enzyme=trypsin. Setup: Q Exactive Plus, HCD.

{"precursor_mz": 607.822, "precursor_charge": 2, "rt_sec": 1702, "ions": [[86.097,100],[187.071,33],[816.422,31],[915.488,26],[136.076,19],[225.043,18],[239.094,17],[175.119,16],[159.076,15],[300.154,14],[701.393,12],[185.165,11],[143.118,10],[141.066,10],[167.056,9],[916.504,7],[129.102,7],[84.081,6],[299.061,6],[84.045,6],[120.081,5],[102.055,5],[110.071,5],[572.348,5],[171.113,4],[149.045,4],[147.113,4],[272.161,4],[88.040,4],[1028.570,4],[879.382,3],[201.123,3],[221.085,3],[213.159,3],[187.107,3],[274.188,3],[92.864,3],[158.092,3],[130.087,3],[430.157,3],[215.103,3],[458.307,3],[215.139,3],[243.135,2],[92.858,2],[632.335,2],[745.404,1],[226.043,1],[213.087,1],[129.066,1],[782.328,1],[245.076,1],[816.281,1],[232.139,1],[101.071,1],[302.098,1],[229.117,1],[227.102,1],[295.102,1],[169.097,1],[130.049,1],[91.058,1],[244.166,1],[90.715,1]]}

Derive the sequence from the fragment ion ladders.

With m/z 607.822 and charge 2+, the precursor has a neutral mass of 1213.629 Da.

Start at 19.018 (water plus a proton) and follow the y series from the C-terminus:
y1 175.119: +156.101 = R
y2 274.188: +99.069 = V
y4 458.307: +184.119 = a gap, perhaps A + L/I
y5 572.348: +114.041 = N
y6 701.393: +129.045 = E
y7 816.422: +115.029 = D
y8 915.488: +99.066 = V
y9 1028.570: +113.082 = L/I
Delta (MH+ - last y): 186.07 = a gap, perhaps W, or A + D, or E + G

Reading from the N-terminal end, the b series starts at a proton (1.007):
b 187.071: +186.064 = a gap, perhaps W, or A + D, or E + G
b 300.154: +113.083 = L/I

Together the steps give <gap 186.064>LVDEN<gap 184.119>VR, with each open stretch written as its mass. Leu and Ile weigh the same, so both are written L.

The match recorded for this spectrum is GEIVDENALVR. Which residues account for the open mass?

Gap 186.064 -> GE (186.064)
Gap 184.119 -> AL (184.121)
Whole peptide: calculated 1213.630 Da, measured 1213.629.

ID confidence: confident, 99%
Peak annotations: 175.119 -> y1, 274.188 -> y2, 458.307 -> y4, 572.348 -> y5, 701.393 -> y6, 816.422 -> y7, 915.488 -> y8, 1028.570 -> y9, 187.071 -> b2, 300.154 -> b3, 158.092 -> y1-NH3, 159.076 -> a2, 272.161 -> a3, 185.165 -> internal-IV-CO, 187.107 -> internal-VD-CO, 213.159 -> internal-IV, 215.103 -> internal-VD, 215.139 -> internal-EI-CO, 243.135 -> internal-EI, 245.076 -> internal-DE, 430.157 -> internal-DENA, 84.045 -> immonium E-H2O, 86.097 -> immonium L/I, 88.040 -> immonium D, 102.055 -> immonium E